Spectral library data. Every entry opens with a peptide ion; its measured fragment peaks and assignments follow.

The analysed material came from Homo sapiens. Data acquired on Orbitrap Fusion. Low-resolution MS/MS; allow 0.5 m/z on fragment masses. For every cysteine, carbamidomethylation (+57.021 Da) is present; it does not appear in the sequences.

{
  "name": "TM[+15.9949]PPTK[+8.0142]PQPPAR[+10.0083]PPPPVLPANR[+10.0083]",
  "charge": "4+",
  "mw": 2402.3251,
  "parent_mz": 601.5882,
  "mz": [157.05, 167.06, 168.04, 185.06, 187.08, 199.12, 214.04, 215.06, 217.07, 226.07, 235.13, 238.08, 249.00, 296.07, 335.19, 396.03, 418.99, 428.32, 432.21, 449.21, 460.38, 467.20, 468.20, 478.85, 511.27, 534.43, 580.30, 586.23, 593.38, 620.83, 642.17, 643.06, 657.34, 686.81, 687.46, 701.43, 713.59, 717.28, 719.15, 719.89, 740.71, 741.31, 749.77, 750.51, 751.78, 776.45, 788.42, 789.35, 813.85, 842.47, 843.42, 844.64, 862.61, 863.56, 930.73, 981.16, 982.18, 989.39, 990.40, 1029.70, 1030.59, 1067.52, 1068.50, 1090.42],
  "RelativeIntensity": [13, 5, 5, 12, 5, 4, 20, 7, 5, 4, 9, 5, 12, 5, 8, 7, 6, 10, 14, 4, 4, 14, 4, 4, 4, 4, 5, 6, 4, 7, 6, 4, 4, 14, 4, 8, 5, 8, 72, 33, 5, 9, 18, 24, 5, 5, 12, 5, 5, 4, 5, 7, 100, 30, 10, 18, 5, 15, 5, 22, 6, 9, 5, 6],
  "label": ["", "y1-H2O+", "y1-NH3+", "y1+", "", "", "", "", "", "", "", "", "b2+", "", "", "", "", "", "", "y4-H2O+", "", "y4+", "y4+ 13C", "", "", "", "y5+", "", "", "", "", "", "", "y19+++", "", "y13++", "", "b13++", "y20+++", "", "", "", "y14++", "", "", "y7+", "", "", "", "", "", "", "y16++", "", "y17++", "y18++", "", "", "", "y19++", "", "y10+", "y10+ 13C", ""]
}
Assignment confidence: very strong, 99%

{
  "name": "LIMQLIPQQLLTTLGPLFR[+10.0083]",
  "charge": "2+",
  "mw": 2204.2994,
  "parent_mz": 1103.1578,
  "mz": [183.09, 185.14, 199.14, 211.07, 226.17, 227.17, 228.13, 242.11, 245.10, 260.07, 284.08, 340.17, 354.19, 355.18, 356.18, 358.14, 373.16, 374.12, 396.11, 401.19, 425.26, 426.28, 451.23, 452.26, 454.23, 455.13, 458.27, 468.24, 469.18, 471.16, 486.27, 487.25, 495.16, 549.19, 554.30, 571.31, 572.28, 581.38, 582.37, 599.34, 600.31, 601.41, 712.43, 747.47, 752.40, 813.42, 914.47, 949.42, 951.46, 1027.58, 1140.65, 1268.65, 1269.71, 1279.76, 1396.64, 1475.77, 1492.83, 1493.80, 1494.74, 1495.80, 1496.89, 1606.86, 1607.82, 1608.64],
  "RelativeIntensity": [5, 6, 7, 4, 5, 12, 5, 10, 7, 19, 4, 7, 5, 11, 4, 6, 20, 5, 6, 4, 5, 5, 6, 5, 7, 5, 6, 7, 6, 5, 24, 7, 5, 5, 7, 6, 4, 5, 7, 26, 12, 5, 6, 8, 4, 6, 7, 5, 5, 5, 5, 6, 5, 6, 5, 4, 5, 100, 100, 31, 5, 9, 10, 4],
  "label": ["", "y1+", "a2+", "", "", "b2+", "", "", "", "", "", "b3-H2O+", "", "", "", "b3+", "", "", "", "", "", "", "", "", "", "", "a4+", "b4-H2O+", "", "", "b4+", "b4+ 13C", "", "", "", "a5+", "", "", "", "y5+ or b5+", "", "", "", "y13++", "", "y7+", "y8+", "", "", "y9+", "y10+", "y11+", "y11+ 13C", "", "", "", "", "y13+", "y13+ 13C", "", "", "y14+ or b14+", "", ""]
}
Assignment confidence: very strong, 99%

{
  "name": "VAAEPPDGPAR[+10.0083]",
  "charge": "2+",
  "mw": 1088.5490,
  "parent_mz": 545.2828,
  "mz": [110.12, 120.10, 129.12, 130.08, 136.08, 137.11, 143.11, 147.08, 155.09, 157.05, 171.09, 172.05, 173.09, 175.12, 185.13, 193.07, 197.14, 199.10, 201.07, 203.10, 209.08, 213.08, 221.08, 226.15, 227.13, 242.15, 243.13, 244.15, 272.10, 299.15, 311.54, 312.21, 343.16, 360.28, 361.20, 371.13, 380.10, 410.23, 411.17, 525.26, 536.51, 537.26, 605.28, 622.25, 623.18, 630.30, 631.27, 657.28, 701.26, 717.34, 718.37, 719.35, 720.34, 721.29, 771.32, 778.34, 846.28, 847.32, 848.37, 919.41, 920.37, 961.31, 962.33, 990.41],
  "RelativeIntensity": [13, 8, 25, 8, 16, 39, 32, 7, 16, 7, 57, 7, 14, 12, 23, 22, 8, 7, 20, 14, 8, 7, 12, 14, 7, 33, 6, 9, 9, 7, 21, 7, 7, 100, 10, 7, 7, 65, 11, 11, 10, 7, 10, 30, 13, 22, 10, 10, 13, 13, 8, 100, 39, 12, 13, 7, 18, 10, 11, 18, 9, 32, 19, 8],
  "label": ["", "", "", "", "", "", "a2+", "", "", "", "b2+", "", "", "", "y1+", "", "", "", "", "", "", "", "", "", "", "b3+", "", "", "", "", "", "", "a4+", "y7++", "", "b4+", "", "y4+", "y4+ 13C", "y5+", "precursor-H2O++", "", "y6-NH3+", "y6+", "y6+ 13C", "", "", "", "", "", "", "y7+", "y7+ 13C", "", "", "", "", "", "y8+", "y9+", "y9+ 13C", "", "", "y10+"]
}
Assignment confidence: very strong, 99%

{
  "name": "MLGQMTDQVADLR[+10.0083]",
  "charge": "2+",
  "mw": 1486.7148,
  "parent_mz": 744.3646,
  "mz": [166.98, 169.10, 172.12, 185.14, 186.03, 188.09, 217.14, 218.10, 233.03, 244.25, 245.13, 246.08, 280.15, 297.21, 298.18, 299.13, 300.07, 302.13, 317.16, 319.14, 327.16, 337.12, 345.19, 395.18, 402.19, 412.41, 413.25, 414.26, 430.19, 468.18, 476.13, 484.22, 485.16, 520.88, 583.30, 584.42, 693.37, 694.37, 710.42, 711.38, 712.35, 826.40, 827.36, 910.35, 926.46, 927.42, 928.42, 1040.38, 1041.46, 1057.51, 1058.47, 1059.45, 1060.48, 1169.45, 1186.47, 1187.47, 1208.48, 1225.46, 1226.50, 1227.47, 1242.62, 1243.53, 1244.55, 1356.56],
  "RelativeIntensity": [3, 9, 24, 14, 21, 3, 100, 8, 3, 3, 33, 3, 3, 8, 95, 18, 3, 11, 6, 13, 4, 3, 3, 3, 4, 3, 13, 4, 9, 4, 3, 17, 8, 3, 15, 6, 4, 9, 3, 28, 13, 28, 10, 3, 4, 67, 29, 5, 3, 5, 61, 36, 4, 4, 6, 4, 3, 4, 9, 6, 4, 63, 39, 5],
  "label": ["", "", "", "y1+", "", "", "a2+", "", "", "", "b2+", "", "y2-H2O+", "", "y2+", "", "", "b3+", "", "", "", "", "", "y3-H2O+", "a4+", "", "y3+", "y3+ 13C", "b4+", "", "", "y4+", "", "", "y5+", "y5+ 13C", "y6-H2O+", "y6-NH3+", "", "y6+", "y6+ 13C", "y7+", "y7+ 13C", "y8-NH3+", "", "y8+", "y8+ 13C", "y9-H2O+", "", "b10-H2O+", "y9+", "y9+ 13C", "", "y10-NH3+", "y10+", "y10+ 13C", "", "y11-H2O+", "y11-NH3+", "y11-NH3+ 13C", "", "y11+", "y11+ 13C", "y12+"]
}
Assignment confidence: very strong, 99%